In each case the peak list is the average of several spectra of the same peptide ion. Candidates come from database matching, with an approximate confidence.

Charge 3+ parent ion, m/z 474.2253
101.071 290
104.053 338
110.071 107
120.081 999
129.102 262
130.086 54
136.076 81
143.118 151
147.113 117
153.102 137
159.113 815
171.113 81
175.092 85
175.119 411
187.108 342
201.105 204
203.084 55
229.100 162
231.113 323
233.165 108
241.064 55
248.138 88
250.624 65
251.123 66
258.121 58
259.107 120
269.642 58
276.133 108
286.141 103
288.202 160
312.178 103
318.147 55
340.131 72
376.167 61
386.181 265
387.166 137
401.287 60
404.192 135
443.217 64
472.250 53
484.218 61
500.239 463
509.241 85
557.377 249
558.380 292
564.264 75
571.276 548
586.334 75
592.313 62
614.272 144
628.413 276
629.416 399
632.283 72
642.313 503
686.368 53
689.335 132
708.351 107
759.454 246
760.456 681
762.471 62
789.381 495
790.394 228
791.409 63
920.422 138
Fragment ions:
175.12 y1 +R
312.18 y2 +H
443.22 y3 +M
500.24 y4 +G
250.62 y4 2+
571.28 y5 +A
286.14 y5 2+
642.31 y6 +A
789.38 y7 +F
920.42 y8 +M
509.24 y9 2+ +P
276.13 b2 +QF
404.19 b3 +Q
632.28 b5 +PM
258.12 b2-H2O
259.11 b2-NH3
386.18 b3-H2O
387.17 b3-NH3
484.22 b4-NH3
614.27 b5-H2O
101.07 a1
248.14 a2
201.11 internal PM-CO
229.10 internal PM
376.17 internal PMF
104.05 imm. M
110.07 imm. H
120.08 imm. F
790.39 y7 iso1
791.41 y7 iso2
Proposed sequence: QFQPMFAAGMHR
Estimated probability: 99%
Mods: none
Elemental formula: C63H93N19O15S2
Matched intensity: 53%

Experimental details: Organism: Escherichia coli. Ion dissociation was performed by HCD.